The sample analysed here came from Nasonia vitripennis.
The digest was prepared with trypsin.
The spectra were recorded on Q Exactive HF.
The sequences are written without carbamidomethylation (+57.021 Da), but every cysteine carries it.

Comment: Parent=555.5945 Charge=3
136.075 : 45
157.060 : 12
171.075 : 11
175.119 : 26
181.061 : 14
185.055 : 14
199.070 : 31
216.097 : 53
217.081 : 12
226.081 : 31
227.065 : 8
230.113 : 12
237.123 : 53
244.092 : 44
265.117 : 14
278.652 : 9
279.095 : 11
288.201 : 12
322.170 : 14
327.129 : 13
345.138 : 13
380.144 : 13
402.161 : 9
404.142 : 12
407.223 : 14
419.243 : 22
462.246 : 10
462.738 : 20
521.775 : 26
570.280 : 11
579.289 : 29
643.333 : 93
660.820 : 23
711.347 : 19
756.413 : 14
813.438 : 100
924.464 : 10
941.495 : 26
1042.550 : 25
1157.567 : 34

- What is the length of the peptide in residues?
  It has 14 residues.

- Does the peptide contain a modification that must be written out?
  No.

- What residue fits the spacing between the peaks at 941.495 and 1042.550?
  Gap 101.055: threonine (T), residue mass 101.048.

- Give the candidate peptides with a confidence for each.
  NETYDTQGISHMLR
Est. probability: 0.99
Alternatives: none close

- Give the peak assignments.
  imm. Y at 136.075 | y1 at 175.119 | int. DT-H2O at 199.070 | a2 at 216.097 | int. DT at 217.081 | b2-H2O at 226.081 | b2-NH3 at 227.065 | int. TQ at 230.113 | int. TY-CO at 237.123 | b2 at 244.092 | int. TY at 265.117 | y4++ at 278.652 | int. YD at 279.095 | y2 at 288.201 | y5++ at 322.170 | b3-H2O at 327.129 | b3 at 345.138 | int. TYD at 380.144 | int. DTQG at 402.161 | y7++ at 407.223 | y3 at 419.243 | y8-H2O++ at 462.246 | y8-NH3++ at 462.738 | y9++ at 521.775 | y10-H2O++ at 570.280 | y10++ at 579.289 | y5 at 643.333 | y11++ at 660.820 | y12++ at 711.347 | y6 at 756.413 | y7 at 813.438 | y8-NH3 at 924.464 | y8 at 941.495 | y9 at 1042.550 | y10 at 1157.567

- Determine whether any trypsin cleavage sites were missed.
  None.